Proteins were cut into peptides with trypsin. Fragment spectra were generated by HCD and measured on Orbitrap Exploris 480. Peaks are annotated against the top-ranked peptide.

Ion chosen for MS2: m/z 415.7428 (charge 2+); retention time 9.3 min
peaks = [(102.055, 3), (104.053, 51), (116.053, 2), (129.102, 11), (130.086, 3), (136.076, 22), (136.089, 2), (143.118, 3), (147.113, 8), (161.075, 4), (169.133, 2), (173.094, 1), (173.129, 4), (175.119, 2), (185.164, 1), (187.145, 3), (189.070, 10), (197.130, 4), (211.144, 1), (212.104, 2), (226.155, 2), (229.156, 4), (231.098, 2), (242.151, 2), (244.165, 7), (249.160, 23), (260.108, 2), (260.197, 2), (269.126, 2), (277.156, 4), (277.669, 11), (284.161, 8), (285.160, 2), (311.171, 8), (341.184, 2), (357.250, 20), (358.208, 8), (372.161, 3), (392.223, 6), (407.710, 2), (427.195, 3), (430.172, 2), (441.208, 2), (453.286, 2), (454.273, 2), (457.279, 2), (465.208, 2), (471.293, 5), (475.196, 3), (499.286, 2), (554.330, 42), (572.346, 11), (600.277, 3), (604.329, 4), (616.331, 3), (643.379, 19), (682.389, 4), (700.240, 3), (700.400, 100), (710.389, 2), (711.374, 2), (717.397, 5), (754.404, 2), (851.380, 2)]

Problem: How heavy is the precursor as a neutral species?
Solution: The expression (m/z − 1.00728) × 2 evaluates to 829.471 Da.

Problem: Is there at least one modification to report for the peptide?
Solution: Modifications to report: none.

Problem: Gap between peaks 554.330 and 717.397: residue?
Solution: A gap of 163.067 fits tyrosine (Y), residue mass 163.063.

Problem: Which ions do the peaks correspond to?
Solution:
ion	m/z
y1-H2O	129.102
y1-NH3	130.086
imm Y	136.076
y1	147.113
y2-H2O	226.155
y2	244.165
a2	249.160
b2	277.156
y5^2	277.669
internal PVN	311.171
y3-NH3	341.184
y3	358.208
y4	457.279
y5	554.330
y6	717.397

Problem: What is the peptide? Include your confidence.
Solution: IYPVNPK, probability 0.99